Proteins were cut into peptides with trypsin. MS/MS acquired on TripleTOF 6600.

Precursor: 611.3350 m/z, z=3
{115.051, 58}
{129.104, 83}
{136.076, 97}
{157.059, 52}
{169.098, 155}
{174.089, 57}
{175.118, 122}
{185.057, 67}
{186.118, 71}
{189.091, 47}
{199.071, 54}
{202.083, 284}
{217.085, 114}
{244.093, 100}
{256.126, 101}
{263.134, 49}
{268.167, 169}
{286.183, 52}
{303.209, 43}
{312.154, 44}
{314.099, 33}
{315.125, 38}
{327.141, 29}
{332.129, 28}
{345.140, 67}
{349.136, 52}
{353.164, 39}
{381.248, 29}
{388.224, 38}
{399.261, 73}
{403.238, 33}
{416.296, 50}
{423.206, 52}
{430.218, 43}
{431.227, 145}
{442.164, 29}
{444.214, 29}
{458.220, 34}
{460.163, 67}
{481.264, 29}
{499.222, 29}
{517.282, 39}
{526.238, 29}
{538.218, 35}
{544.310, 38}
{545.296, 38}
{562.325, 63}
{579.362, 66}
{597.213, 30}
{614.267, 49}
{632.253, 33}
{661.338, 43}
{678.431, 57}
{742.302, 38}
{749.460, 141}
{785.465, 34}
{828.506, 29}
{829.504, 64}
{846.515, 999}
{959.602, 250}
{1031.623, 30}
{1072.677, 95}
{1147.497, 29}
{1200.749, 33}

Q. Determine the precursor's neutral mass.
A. The calculation (m/z − 1.00728) × 3 returns 1830.983 Da.

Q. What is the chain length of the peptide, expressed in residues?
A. 16 amino acid residues.

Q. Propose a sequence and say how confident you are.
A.
  SNVDTDQIIPAVYLKR - secure

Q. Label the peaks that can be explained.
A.
136.076 Y immonium
169.098 internal PA
174.089 a2
175.118 y1
185.057 b2-17
202.083 b2
244.093 internal DQ
268.167 internal PAV
286.183 y2-17
303.209 y2
345.140 internal TDQ
381.248 internal IPAV
416.296 y3
431.227 internal PAVY
458.220 internal TDQI
460.163 internal DTDQ
499.222 b5-18
544.310 y14^3
562.325 y4-17
579.362 y4
632.253 b6
678.431 y5
742.302 b7-18
749.460 y6
829.504 y7-17
846.515 y7
959.602 y8
1072.677 y9
1200.749 y10